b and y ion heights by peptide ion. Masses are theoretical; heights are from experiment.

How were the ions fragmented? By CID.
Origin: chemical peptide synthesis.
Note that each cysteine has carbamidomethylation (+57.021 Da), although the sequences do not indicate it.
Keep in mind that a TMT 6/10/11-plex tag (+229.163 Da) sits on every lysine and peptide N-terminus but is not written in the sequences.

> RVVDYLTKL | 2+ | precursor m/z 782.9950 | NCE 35
```
  386.271(6) = b1
  485.340(2) = b2
  489.360(5) = y2
  584.408(4) = b3
  590.407(7) = y3
  699.435(100) = b4
  703.492(11) = y4
  717.448(22) = b8²⁺
  862.498(2) = b5
  866.555(97) = y5
  975.582(3) = b6
  981.582(5) = y6
  1076.630(2) = b7
  1080.650(4) = y7
  1179.719(8) = y8
```

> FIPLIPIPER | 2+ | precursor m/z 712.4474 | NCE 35
```
  377.239(46) = b1
  401.214(4) = y3
  490.323(52) = b2
  587.375(1) = b3
  611.351(19) = y5
  700.460(8) = b4
  724.435(3) = y6
  813.544(23) = b5
  837.519(3) = y7
  910.596(1) = b6
  934.572(100) = y8
  1023.680(9) = b7
  1047.656(18) = y9
  1249.776(4) = b9
```

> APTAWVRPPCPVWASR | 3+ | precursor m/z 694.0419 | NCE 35
```
  301.207(14) = b1
  486.740(2) = y8²⁺
  499.308(2) = b3
  506.301(22) = b7²⁺
  519.267(3) = y4
  535.266(18) = y9²⁺
  554.827(2) = b8²⁺
  570.345(12) = b4
  613.317(2) = y10²⁺
  618.336(2) = y5
  662.851(4) = y11²⁺
  683.369(9) = b10²⁺
  715.389(8) = y6
  731.895(2) = b11²⁺
  755.890(5) = y12²⁺
  756.424(18) = b5
  781.429(23) = b12²⁺
  791.409(4) = y13²⁺
  841.933(2) = y14²⁺
  855.493(7) = b6
  874.469(14) = b13²⁺
  875.419(4) = y7
  890.459(100) = y15²⁺
  909.987(11) = b14²⁺
  953.503(16) = b15²⁺
  972.472(4) = y8
  1011.594(1) = b7
  1069.525(38) = y9
```

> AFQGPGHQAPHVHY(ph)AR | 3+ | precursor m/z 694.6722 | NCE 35
```
  246.156(2) = y2
  301.207(6) = b1
  431.690(14) = y6²⁺
  448.276(32) = b2
  462.748(39) = b7²⁺
  480.216(41) = y7²⁺
  489.186(17) = y3
  515.735(10) = y8²⁺
  526.777(80) = b8²⁺
  562.296(99) = b9²⁺
  576.334(15) = b3
  579.764(3) = y9²⁺
  610.822(3) = b10²⁺
  626.245(48) = y4
  633.356(24) = b4
  648.293(22) = y10²⁺
  676.804(30) = y11²⁺
  679.352(45) = b11²⁺
  725.313(34) = y5
  728.886(13) = b12²⁺
  730.409(3) = b5
  753.841(10) = y13²⁺
  787.430(23) = b6
  797.415(19) = b13²⁺
  817.870(1) = y14²⁺
  862.372(17) = y6
  891.405(6) = y15²⁺
  918.930(5) = b14²⁺
  924.489(24) = b7
  954.449(15) = b15²⁺
  959.425(100) = y7
  1030.462(23) = y8
  1052.547(13) = b8
  1123.585(20) = b9
  1295.579(1) = y10
```

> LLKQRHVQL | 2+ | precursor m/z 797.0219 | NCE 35
```
  343.254(6) = b1
  456.338(5) = b2
  496.288(5) = y4
  549.382(12) = b5²⁺
  569.356(3) = y7²⁺
  617.911(30) = b6²⁺
  625.898(10) = y8²⁺
  652.389(8) = y5
  667.445(44) = b7²⁺
  731.475(100) = b8²⁺
  780.448(19) = y6
  813.596(8) = b3
  941.655(5) = b4
  1097.756(10) = b5
  1137.705(12) = y7
  1234.815(2) = b6
  1250.789(12) = y8
  1333.883(2) = b7
```

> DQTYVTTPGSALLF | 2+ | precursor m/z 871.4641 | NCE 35
```
  574.303(1) = b3
  704.398(76) = y7
  737.367(16) = b4
  805.445(12) = y8
  836.435(24) = b5
  906.493(9) = y9
  937.483(21) = b6
  1005.562(12) = y10
  1038.531(100) = b7
  1279.637(2) = b10
  1350.674(4) = b11
  1463.758(3) = b12
```

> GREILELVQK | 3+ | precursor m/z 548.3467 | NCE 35
```
  222.150(2) = b2²⁺
  252.671(2) = y2²⁺
  287.192(8) = b1
  302.205(2) = y3²⁺
  343.213(5) = b4²⁺
  376.276(31) = y1
  399.755(13) = b5²⁺
  443.293(1) = b2
  464.277(100) = b6²⁺
  504.334(73) = y2
  520.819(69) = b7²⁺
  570.353(56) = b8²⁺
  603.403(35) = y3
  634.382(27) = b9²⁺
  685.419(1) = b4
  716.487(28) = y4
  798.503(2) = b5
  845.529(5) = y5
  927.546(8) = b6
  958.613(2) = y6
  1040.630(8) = b7
  1071.698(2) = y7
  1139.699(4) = b8
```

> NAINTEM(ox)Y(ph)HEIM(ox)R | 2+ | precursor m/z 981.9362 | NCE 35
```
  322.154(5) = y2
  344.213(58) = b1
  415.250(59) = b2
  435.238(33) = y3
  472.688(16) = y6²⁺
  528.334(100) = b3
  546.206(13) = y7²⁺
  564.281(28) = y4
  610.727(4) = y8²⁺
  642.377(81) = b4
  661.251(7) = y9²⁺
  700.299(19) = b9²⁺
  701.340(21) = y5
  718.273(14) = y10²⁺
  743.425(37) = b5
  764.821(15) = b10²⁺
  774.815(11) = y11²⁺
  810.333(28) = y12²⁺
  821.363(16) = b11²⁺
  872.468(88) = b6
  894.880(37) = b12²⁺
  944.370(50) = y6
  1019.503(28) = b7
  1091.405(46) = y7
  1220.448(6) = y8
  1262.533(29) = b8
  1321.495(52) = y9
  1399.591(18) = b9
  1435.538(69) = y10
  1528.634(36) = b10
  1548.622(14) = y11
  1619.659(29) = y12
  1641.718(11) = b11
  1788.754(29) = b12
```

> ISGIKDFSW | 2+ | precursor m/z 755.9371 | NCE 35
```
  343.254(8) = b1
  430.286(4) = b2
  479.328(6) = b5²⁺
  487.308(3) = b3
  536.842(100) = b6²⁺
  600.392(4) = b4
  610.376(21) = b7²⁺
  653.892(33) = b8²⁺
  911.482(6) = y5
  1024.567(1) = y6
  1072.677(1) = b6
  1081.588(5) = y7
  1168.620(18) = y8
```

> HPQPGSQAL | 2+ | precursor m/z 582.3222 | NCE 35
```
  331.198(1) = y3
  345.200(2) = b4²⁺
  367.229(44) = b1
  373.711(4) = b5²⁺
  417.227(3) = b6²⁺
  418.230(1) = y4
  464.282(2) = b2
  481.256(52) = b7²⁺
  516.775(95) = b8²⁺
  572.304(81) = y6
  592.340(100) = b3
  689.393(1) = b4
  746.415(5) = b5
  797.415(29) = y8
  833.447(8) = b6
  961.505(2) = b7
```

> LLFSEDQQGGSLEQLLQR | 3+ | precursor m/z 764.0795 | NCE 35
```
  303.178(64) = y2
  343.254(19) = b1
  416.262(74) = y3
  456.338(23) = b2
  493.785(6) = y8²⁺
  522.296(16) = y9²⁺
  529.346(48) = y4
  550.807(26) = y10²⁺
  603.407(42) = b3
  614.836(16) = y11²⁺
  657.404(81) = y5
  678.865(32) = y12²⁺
  690.439(29) = b4
  736.379(81) = y13²⁺
  786.447(100) = y6
  800.900(10) = y14²⁺
  819.481(45) = b5
  844.416(13) = y15²⁺
  899.531(26) = y7
  917.950(3) = y16²⁺
  934.508(39) = b6
  974.492(6) = y17²⁺
  986.563(29) = y8
  1043.584(26) = y9
  1062.567(32) = b7
  1100.606(42) = y10
  1190.625(26) = b8
  1228.664(10) = y11
  1247.647(10) = b9
  1304.668(6) = b10
  1391.700(10) = b11
  1633.827(3) = b13
```

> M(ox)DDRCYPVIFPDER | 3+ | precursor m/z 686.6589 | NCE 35
```
  304.162(33) = y2
  492.233(7) = b2
  516.241(1) = y4
  543.731(3) = b6²⁺
  607.260(2) = b3
  641.792(4) = b8²⁺
  663.310(1) = y5
  698.334(5) = b9²⁺
  726.359(5) = y11²⁺
  771.868(8) = b10²⁺
  776.394(2) = y6
  783.872(12) = y12²⁺
  841.386(1) = y13²⁺
  877.908(100) = b12²⁺
  942.429(4) = b13²⁺
  972.515(2) = y8
```

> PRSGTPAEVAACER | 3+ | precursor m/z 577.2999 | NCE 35
```
  175.119(4) = y1
  242.166(1) = b2²⁺
  285.682(2) = b3²⁺
  303.637(1) = y5²⁺
  304.162(2) = y2
  364.716(5) = b5²⁺
  413.243(4) = b6²⁺
  448.761(16) = b7²⁺
  464.192(9) = y3
  483.324(1) = b2
  501.737(6) = y9²⁺
  513.282(76) = b8²⁺
  535.229(25) = y4
  562.817(100) = b9²⁺
  598.335(28) = b10²⁺
  606.266(41) = y5
  633.854(14) = b11²⁺
  705.335(25) = y6
  713.869(8) = b12²⁺
  728.425(6) = b5
  778.390(22) = b13²⁺
  834.377(11) = y7
  896.515(3) = b7
  905.415(4) = y8
  1002.467(6) = y9
  1025.558(8) = b8
  1124.626(1) = b9
```